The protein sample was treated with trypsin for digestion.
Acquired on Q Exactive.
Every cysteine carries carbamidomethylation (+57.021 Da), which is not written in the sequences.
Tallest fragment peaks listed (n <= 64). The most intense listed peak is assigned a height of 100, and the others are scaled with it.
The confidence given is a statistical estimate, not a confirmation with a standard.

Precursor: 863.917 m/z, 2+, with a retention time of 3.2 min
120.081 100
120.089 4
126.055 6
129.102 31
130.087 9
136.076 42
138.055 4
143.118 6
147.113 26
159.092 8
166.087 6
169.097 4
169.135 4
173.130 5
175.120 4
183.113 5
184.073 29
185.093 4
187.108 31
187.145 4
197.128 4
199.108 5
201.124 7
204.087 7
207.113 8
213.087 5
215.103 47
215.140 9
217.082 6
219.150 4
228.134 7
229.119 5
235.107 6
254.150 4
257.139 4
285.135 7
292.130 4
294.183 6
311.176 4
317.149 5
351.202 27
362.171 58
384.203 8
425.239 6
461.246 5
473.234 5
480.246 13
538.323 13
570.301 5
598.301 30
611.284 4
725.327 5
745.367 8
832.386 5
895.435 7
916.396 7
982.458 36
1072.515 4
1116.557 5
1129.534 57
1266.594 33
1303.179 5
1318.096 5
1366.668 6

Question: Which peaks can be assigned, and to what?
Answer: 120.081 = imm. F | 362.171 = b3+ | 1129.534 = y10+ | 215.103 = b2+ | 982.458 = y9+ | 1266.594 = y11+ | 187.108 = a2+ | 129.102 = y1-H2O+ | 598.301 = b5+ | 351.202 = y3+ | 147.113 = y1+ | 480.246 = y4+ | 130.087 = y1-NH3+ | 745.367 = b6+ | 384.203 = FVH internal | 207.113 = FS-CO internal | 895.435 = y8+ | 285.135 = HF internal | 228.134 = LN internal | 294.183 = y2+ | 235.107 = FS internal | 725.327 = y6+ | 1116.557 = b10+ | 570.301 = a5+ | 292.130 = FSG internal | 611.284 = y5+ | 257.139 = HF-CO internal

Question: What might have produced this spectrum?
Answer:
1) DVFVHFSGLNMEGFK [99%]

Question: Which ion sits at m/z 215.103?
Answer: The ion b2+ gives the peak at m/z 215.103; it corresponds to the first 2 residues (DV), charge 1+.

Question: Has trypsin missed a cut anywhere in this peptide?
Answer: Zero missed sites.

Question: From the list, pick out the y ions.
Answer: y1, y2, y3, y4, y5, y6, y8, y9, y10 and y11.